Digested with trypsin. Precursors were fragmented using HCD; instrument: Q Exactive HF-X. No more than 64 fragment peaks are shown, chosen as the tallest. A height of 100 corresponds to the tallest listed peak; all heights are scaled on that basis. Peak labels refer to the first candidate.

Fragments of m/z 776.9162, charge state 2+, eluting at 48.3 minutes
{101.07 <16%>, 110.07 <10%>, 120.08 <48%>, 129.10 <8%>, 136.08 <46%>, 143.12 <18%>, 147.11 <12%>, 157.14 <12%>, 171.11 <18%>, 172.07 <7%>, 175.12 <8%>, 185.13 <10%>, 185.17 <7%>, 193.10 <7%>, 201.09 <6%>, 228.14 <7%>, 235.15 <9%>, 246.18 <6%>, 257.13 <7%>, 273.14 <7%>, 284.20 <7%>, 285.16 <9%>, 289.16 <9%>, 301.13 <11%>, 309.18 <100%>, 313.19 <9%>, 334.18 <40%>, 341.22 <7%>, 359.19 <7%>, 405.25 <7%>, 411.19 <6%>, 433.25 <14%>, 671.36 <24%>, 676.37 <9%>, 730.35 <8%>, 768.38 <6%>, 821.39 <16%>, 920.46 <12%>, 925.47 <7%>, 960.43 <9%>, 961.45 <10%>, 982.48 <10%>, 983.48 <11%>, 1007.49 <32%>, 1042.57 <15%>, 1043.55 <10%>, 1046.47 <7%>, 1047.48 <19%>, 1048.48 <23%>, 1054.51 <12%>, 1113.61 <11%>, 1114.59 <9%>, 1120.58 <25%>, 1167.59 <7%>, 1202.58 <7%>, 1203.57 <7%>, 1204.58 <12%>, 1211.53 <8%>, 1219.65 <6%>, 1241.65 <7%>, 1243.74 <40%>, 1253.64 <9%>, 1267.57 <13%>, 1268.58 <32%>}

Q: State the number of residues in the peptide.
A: 14 residues in total.

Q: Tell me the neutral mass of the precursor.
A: 1551.818 Da, where the mass equals 2 times (m/z − 1.00728).

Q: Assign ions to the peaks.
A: immonium H 110.07, immonium F 120.08, y1-18 129.10, immonium Y 136.08, a2 143.12, y1 147.11, b2 171.11, b3 334.18, a4 405.25, y7^2+ 411.19, b4 433.25, y7 821.39, y8 920.46, y9 1007.49, y10 1120.58, y11 1219.65

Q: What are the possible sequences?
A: GIYVLSVSDTSHFK
Confidence in the match: firm